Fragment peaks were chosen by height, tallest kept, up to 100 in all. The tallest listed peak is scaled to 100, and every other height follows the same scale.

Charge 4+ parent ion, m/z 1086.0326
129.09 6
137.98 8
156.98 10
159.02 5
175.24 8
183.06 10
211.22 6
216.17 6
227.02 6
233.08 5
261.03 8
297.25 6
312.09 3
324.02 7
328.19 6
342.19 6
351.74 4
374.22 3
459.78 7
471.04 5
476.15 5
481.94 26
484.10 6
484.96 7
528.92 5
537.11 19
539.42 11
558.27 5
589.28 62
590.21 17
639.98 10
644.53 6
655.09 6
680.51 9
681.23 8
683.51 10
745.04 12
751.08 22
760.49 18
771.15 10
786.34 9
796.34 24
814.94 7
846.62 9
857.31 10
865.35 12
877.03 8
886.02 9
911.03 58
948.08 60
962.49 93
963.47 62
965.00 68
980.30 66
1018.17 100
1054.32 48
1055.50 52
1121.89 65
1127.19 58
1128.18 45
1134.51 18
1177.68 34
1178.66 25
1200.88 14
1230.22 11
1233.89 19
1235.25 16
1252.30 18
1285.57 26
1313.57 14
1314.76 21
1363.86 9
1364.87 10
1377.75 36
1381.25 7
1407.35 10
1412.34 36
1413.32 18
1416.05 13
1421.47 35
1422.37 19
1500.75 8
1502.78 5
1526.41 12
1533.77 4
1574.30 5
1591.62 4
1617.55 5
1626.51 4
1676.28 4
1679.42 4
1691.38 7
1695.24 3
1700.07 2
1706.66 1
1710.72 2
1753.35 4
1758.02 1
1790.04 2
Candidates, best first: {"AQQSTERDGAPHLQAPPRPSEDAEGQSPLLSQPYIPSTER": "99%"}
Modified residues: none; Elemental formula: C184H290N56O66; Precursor mass error: -1.0 ppm; Explained intensity: 57%; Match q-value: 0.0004; Protein's organism: Mus musculus; Measured neutral mass: 4340.101 Da
Peak annotations: y1 175.24; y5 589.28; y6^2+ 351.74; y7 865.35; y8 962.49; y8^2+ 481.94; y10 1177.68; y13 1500.75; y13^2+ 751.08; y22^2+ 1200.88; b3 328.19; b12^2+ 639.98; b14^2+ 760.49; b15^2+ 796.34; b24^2+ 1285.57; b24^3+ 857.31; b25^2+ 1313.57; b26^2+ 1377.75; b27^2+ 1421.47; b27^3+ 948.08; b28^3+ 980.30; b29^2+ 1526.41; b29^3+ 1018.17; b30^3+ 1055.50; b31^2+ 1626.51; y1-18 156.98; b2-17 183.06; b14-17 1502.78; b20-18^2+ 1054.32; b32^3+ or b21^2+ 1127.19; y5 13C 590.21; y8 13C 963.47; y10 13C 1178.66

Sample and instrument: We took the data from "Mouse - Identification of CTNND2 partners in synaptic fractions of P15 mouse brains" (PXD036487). The sample was sourced from Mus musculus. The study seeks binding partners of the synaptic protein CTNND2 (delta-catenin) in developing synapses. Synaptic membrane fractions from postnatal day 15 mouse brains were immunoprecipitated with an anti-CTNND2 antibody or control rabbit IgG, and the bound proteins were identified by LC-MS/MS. Sample details: strain: Swiss; material: brain synaptic membrane fraction; time: postnatal day 15. The proteins underwent trypsin digestion. These are HCD spectra acquired on Orbitrap Fusion. The fragment scans are low resolution (about ±0.5 m/z).